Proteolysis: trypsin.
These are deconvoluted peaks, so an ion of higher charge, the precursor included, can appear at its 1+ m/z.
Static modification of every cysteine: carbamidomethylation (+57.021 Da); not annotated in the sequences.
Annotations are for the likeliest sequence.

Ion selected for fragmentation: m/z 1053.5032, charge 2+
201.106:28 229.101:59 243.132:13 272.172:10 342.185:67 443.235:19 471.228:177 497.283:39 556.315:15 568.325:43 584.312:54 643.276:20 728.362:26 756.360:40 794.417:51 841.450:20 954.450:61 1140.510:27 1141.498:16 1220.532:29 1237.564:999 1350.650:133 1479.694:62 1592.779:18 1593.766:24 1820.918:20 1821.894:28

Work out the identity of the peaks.
mz,ion
201.106,internal PM-28
229.101,internal PM
243.132,internal LE
272.172,y2
342.185,internal IPM
471.228,internal PMLE
497.283,y4
568.325,y5
584.312,internal PMLEI
728.362,a7
756.360,b7
794.417,y7
954.450,y8
1140.510,y10
1220.532,y11-17
1237.564,y11
1350.650,y12
1479.694,y13
1592.779,y14

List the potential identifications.
DGIPMLEIPGECPEAPQPR, high

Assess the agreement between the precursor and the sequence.
From the calculated m/z, 1053.5034, an error of -0.1 ppm follows.

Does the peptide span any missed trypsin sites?
No.

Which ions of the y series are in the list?
y2, y4, y5, y7, y8, y10, y11, y12, y13 and y14.

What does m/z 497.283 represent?
m/z: 497.283 | Ion: y4 | Description: the last 4 residues (PQPR), charge 1+